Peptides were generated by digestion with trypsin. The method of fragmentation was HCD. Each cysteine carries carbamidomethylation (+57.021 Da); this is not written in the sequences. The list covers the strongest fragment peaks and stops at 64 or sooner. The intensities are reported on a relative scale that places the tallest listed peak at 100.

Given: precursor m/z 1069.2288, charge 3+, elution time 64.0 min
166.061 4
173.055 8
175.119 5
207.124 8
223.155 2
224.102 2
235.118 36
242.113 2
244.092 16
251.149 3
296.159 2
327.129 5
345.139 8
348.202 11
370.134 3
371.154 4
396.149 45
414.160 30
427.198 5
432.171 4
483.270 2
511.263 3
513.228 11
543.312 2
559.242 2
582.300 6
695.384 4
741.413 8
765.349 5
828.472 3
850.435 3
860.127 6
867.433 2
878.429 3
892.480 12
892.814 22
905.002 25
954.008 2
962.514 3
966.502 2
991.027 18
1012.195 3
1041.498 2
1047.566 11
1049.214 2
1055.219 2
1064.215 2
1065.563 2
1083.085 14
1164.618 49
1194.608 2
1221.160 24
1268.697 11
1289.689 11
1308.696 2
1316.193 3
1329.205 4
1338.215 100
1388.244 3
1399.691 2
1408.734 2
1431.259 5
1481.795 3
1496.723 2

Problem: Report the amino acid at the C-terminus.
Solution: Arginine, i.e. R.

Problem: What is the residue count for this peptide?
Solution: Number of residues: 30.

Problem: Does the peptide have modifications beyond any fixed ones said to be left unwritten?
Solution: Yes, modified as follows: carbamylation on the N-terminus.

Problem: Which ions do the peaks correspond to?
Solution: y1 +R at 175.119 | y8 at 828.472 | y12 at 1268.697 | y14(2+) +GR at 741.413 | y17(2+) +VVE at 905.002 | y18(2+) +D at 962.514 | y19(2+) +G at 991.027 | y20(2+) +I at 1047.566 | y21(2+) +A at 1083.085 | y22(2+) +Y at 1164.618 | y23(2+) +I at 1221.160 | y24(2+) +H at 1289.689 | y25(2+) +P at 1338.215 | y27(2+) +SV at 1431.259 | y28(2+) +T at 1481.795 | b1 +(+43.01)-E at 173.055 | b2 +A at 244.092 | b3 +T at 345.139 | b4 +S at 432.171 | b7 +VPH at 765.349 | b8 +I at 878.429 | b9 +Y at 1041.498 | b14 at 1496.723 | y18-NH3(2+) at 954.008 | y25-H2O(2+) at 1329.205 | b3-H2O at 327.129 | b4-H2O at 414.160 | b5-H2O at 513.228 | a8 at 850.435 | internal PH-CO at 207.124 | internal HI-CO at 223.155 | internal PH at 235.118 | internal HI at 251.149 | internal PHI at 348.202 | internal PHIY at 511.263 | internal PHIYA at 582.300 | internal PHIYAI at 695.384

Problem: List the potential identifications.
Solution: (+43.01)-EATSVPHIYAIGDVVEGRPELTPIAIMAGR [0.99]

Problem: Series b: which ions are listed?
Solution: b1, b2, b3, b4, b7, b8, b9 and b14.

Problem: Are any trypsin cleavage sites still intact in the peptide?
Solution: No, none.

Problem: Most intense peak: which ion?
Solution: The peak at m/z 1338.215 is assigned to y25(2+), which represents the last 25 residues (PHIYAIGDVVEGRPELTPIAIMAGR), charge 2+.

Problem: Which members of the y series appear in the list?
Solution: y1, y8, y12, y14, y17, y18, y19, y20, y21, y22, y23, y24, y25, y27 and y28.